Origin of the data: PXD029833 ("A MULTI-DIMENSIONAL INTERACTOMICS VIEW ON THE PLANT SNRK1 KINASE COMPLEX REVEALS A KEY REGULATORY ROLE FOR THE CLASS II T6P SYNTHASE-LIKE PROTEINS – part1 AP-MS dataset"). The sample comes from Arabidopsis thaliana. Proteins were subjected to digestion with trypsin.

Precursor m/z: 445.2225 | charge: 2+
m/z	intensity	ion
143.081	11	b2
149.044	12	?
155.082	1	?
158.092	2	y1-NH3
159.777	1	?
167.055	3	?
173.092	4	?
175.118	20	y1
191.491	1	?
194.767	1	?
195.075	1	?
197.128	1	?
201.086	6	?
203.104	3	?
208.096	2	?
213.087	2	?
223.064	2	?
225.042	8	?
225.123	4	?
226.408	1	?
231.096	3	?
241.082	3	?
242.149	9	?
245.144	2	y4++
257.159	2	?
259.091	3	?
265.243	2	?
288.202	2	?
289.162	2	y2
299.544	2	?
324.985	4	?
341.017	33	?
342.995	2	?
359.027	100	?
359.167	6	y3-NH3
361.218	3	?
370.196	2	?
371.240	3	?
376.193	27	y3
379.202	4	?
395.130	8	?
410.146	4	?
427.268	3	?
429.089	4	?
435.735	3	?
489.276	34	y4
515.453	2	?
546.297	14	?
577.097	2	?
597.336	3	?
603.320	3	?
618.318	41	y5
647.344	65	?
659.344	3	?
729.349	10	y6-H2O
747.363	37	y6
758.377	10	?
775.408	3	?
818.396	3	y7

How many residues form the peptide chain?
A total of 8 residues.

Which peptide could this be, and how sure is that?
AAEELSNR
Confidence in the match: near certain, 99%
Next best: none close
Likely interfering peptide: LQTGQSVR (2+, m/z 444.75): b2 242.149, y3 361.218, y5 546.297, y6 647.344, y7 775.408